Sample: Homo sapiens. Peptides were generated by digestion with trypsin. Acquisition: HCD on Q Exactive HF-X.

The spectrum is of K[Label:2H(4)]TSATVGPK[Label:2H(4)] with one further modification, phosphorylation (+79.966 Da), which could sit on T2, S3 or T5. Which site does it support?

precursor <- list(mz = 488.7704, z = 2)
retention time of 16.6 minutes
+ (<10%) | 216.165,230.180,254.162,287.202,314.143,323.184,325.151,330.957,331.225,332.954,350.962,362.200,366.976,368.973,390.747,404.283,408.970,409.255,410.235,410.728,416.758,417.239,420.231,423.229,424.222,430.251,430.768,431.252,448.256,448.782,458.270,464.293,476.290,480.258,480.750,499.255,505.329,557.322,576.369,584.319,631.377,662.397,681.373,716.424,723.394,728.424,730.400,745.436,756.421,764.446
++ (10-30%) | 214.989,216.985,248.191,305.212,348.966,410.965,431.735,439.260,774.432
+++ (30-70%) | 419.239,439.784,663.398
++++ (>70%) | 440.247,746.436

b2 at 314.143 and y7 at 663.398 can be matched with the modification on T2, but not with it on S3. The modification must be on T2, not on T5, to fit y5 at 505.329, y6 at 576.369 and y7 at 663.398. Position of the modification: T2. Written out: K[Label:2H(4)]T[Phospho]SATVGPK[Label:2H(4)].

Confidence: 99%
Ion assignments: b2-H3PO4 216.165, y2-H2O 230.180, y2 248.191, y3-H2O 287.202, y3 305.212, b2 314.143, y4 404.283, p-H3PO4^2+ 439.784, p-NH3^2+ 480.258, y5 505.329, y6 576.369, b7-H3PO4 631.377, y7 663.398, b8-H3PO4 728.424, y8-H3PO4 746.436